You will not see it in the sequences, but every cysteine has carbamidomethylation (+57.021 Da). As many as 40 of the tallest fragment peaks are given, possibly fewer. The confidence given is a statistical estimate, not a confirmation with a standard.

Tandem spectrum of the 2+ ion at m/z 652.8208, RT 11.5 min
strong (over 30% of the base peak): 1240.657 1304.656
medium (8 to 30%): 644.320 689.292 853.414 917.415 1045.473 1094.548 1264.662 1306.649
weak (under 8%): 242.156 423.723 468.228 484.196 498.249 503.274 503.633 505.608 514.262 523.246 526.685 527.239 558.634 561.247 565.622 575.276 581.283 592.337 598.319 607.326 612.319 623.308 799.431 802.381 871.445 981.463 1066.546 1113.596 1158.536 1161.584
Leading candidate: RM(+15.99)EQQIDQIK - 90%
Monoisotopic mass: 1303.6554 Da; Mass error: -21.7 ppm; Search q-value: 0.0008; Observed mass: 1303.627 Da; Order taken from the database: R1-Q4
Assignments: 503.274 y4 | 561.247 b4 | 689.292 b5 +Q | 802.381 b6 +I | 917.415 b7 +D | 1045.473 b8 +Q | 523.246 b8 2+ | 1158.536 b9 +I | 853.414 b7-CH4SO | 1094.548 b9-CH4SO | 644.320 precursor-NH3 2+ | 1304.656 precursor

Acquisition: Protein digestion was performed with trypsin. The peptides were measured on timsTOF Pro.